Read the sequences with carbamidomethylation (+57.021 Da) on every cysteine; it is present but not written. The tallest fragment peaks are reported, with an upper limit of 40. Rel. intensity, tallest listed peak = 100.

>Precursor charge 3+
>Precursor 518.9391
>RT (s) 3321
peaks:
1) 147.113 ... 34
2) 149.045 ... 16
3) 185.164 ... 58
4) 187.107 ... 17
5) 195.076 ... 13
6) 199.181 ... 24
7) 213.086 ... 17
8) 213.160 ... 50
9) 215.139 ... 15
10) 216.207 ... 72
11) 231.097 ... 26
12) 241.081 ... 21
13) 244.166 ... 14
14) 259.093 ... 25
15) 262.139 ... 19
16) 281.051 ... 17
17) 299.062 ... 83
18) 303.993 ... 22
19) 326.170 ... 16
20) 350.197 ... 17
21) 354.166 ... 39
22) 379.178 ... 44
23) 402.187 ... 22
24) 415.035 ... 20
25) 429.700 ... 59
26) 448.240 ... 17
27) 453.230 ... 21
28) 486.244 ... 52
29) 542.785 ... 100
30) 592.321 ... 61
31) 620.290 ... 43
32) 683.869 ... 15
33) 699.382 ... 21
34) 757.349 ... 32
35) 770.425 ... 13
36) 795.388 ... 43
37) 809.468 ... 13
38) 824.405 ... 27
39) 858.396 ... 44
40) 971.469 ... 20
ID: EEIVLLTHGDSVDK [99%]
PTMs: none
Mass error: +1.1 ppm
Matched intensity: 62%
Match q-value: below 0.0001
From protein: GMP synthase [glutamine-hydrolyzing] (GMPS, A0A3Q1LUN6)
Position in protein: 167-180
Species: Bos taurus
Measured neutral mass: 1553.795 Da
Ions assigned: 542.785 y10^2+, 592.321 y11^2+, 429.700 y8^2+, 185.164 int(IV-28), 486.244 y9^2+, 213.160 int(IV), 379.178 y7^2+, 858.396 y8, 620.290 y6, 354.166 b3-18, 147.113 y1, 757.349 y7, 231.097 a2, 259.093 b2, 241.081 b2-18, 453.230 b4-18, 971.469 y9, 262.139 y2, 187.107 int(SV), 448.240 y4, 215.139 int(LT)

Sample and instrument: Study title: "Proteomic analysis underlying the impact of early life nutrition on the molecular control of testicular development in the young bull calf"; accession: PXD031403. Organism: Bos taurus. Proteins were subjected to digestion with trypsin. The instrument in this experiment was Q Exactive; ions were fragmented by HCD.